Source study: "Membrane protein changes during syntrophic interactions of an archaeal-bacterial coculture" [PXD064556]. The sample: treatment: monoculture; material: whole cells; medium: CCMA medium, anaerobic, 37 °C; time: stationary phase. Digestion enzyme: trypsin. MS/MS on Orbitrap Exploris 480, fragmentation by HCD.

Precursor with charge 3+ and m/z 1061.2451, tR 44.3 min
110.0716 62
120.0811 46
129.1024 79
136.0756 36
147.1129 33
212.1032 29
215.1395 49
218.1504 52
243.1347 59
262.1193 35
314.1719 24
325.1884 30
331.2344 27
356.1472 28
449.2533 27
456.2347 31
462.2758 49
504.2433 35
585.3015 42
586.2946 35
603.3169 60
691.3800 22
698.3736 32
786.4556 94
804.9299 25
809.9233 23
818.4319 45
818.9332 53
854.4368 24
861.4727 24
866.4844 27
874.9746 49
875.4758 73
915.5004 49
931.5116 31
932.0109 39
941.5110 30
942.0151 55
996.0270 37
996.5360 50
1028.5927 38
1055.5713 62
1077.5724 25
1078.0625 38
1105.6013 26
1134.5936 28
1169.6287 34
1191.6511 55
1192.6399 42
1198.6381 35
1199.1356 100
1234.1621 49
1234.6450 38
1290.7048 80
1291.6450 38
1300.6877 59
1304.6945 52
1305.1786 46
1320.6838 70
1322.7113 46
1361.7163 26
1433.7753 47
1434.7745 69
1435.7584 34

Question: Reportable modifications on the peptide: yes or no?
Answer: None to report.

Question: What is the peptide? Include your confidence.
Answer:
1) ELFNVLEKNNVPTHLIEYIEPNIMIAK (confidence 0.99)

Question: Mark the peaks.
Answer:
  786.46 y7
  129.10 y1-H2O
  875.48 b15 2+ M+1
  1320.68 y11
  1434.77 y12 M+1
  1055.57 parent-NH3 3+
  110.07 Imm-H
  603.32 b5
  1300.69 b11
  243.13 b2
  942.02 y16 2+ M+1
  1191.65 y10
  818.93 b14 2+ M+1
  218.15 y2
  996.54 b17 2+ M+1
  915.50 y8
  874.97 b15 2+
  215.14 a2
  462.28 y4
  1433.78 y12
  120.08 Imm-F
  818.43 b14 2+
  585.30 b5-H2O
  932.01 b16 2+ M+1
  1028.59 y9
  996.03 b17 2+
  136.08 Imm-Y
  1198.64 b20 2+
  504.24 b4
  262.12 internal FN
  586.29 b5-NH3
  147.11 y1
  931.51 b16 2+
  941.51 y16 2+
  325.19 internal PNI
  212.10 internal PN
  331.23 y3
  449.25 y8-H2O 2+
  1077.57 b18 2+
  809.92 b14-NH3 2+
  691.38 internal PTHLIE

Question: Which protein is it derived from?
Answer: Phosphoribosylaminoimidazole-succinocarboxamide synthase (purC, Q6LZT3, Methanococcus maripaludis), residues 65 to 91.

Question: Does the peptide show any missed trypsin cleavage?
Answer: 1 altogether: after K8.

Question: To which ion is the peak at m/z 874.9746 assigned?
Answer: m/z 874.9746 is identified as b15 2+, representing the first 15 residues (ELFNVLEKNNVPTHL), charge 2+.

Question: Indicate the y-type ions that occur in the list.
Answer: y1, y2, y3, y4, y7, y8, y9, y10, y11, y12 and y16.